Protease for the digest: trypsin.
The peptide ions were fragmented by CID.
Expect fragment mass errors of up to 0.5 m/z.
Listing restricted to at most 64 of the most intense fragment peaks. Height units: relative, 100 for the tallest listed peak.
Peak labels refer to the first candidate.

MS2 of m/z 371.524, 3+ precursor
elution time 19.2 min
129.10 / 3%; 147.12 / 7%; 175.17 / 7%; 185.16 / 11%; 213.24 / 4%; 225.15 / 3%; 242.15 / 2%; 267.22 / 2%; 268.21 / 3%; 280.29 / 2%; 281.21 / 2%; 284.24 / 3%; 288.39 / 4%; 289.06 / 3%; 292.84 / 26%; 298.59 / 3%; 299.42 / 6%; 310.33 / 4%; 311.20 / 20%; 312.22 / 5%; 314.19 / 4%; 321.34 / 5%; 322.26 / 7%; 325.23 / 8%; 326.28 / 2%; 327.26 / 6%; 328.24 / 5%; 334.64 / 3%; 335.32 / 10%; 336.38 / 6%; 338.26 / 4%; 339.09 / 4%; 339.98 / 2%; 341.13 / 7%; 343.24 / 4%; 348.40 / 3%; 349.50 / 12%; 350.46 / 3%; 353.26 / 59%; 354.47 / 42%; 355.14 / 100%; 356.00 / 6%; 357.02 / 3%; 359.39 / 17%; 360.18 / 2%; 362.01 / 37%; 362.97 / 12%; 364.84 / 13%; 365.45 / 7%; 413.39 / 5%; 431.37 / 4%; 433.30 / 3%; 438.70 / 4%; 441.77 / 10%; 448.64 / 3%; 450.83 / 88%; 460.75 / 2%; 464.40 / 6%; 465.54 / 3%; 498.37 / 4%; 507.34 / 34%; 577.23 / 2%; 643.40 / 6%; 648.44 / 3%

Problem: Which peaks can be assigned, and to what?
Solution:
a2: 185.16
b2: 213.24
y3: 349.50
y3 13C: 350.46
y8-H2O 2+: 441.77
y8 2+: 450.83
y4: 464.40
y9 2+: 507.34
y6: 648.44

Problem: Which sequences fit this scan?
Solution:
- VIDHALDSDK (0.99)

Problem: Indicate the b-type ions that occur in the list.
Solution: b2.

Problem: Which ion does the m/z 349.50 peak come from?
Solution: At m/z 349.50: y3, corresponding to the last 3 residues (SDK), charge 1+.

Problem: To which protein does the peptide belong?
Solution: Spectrin beta chain (CGI_10013845, K1QFR9), residues 284 to 293 (shared; other genes: 1).

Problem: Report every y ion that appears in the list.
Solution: y3, y4, y6, y8 and y9.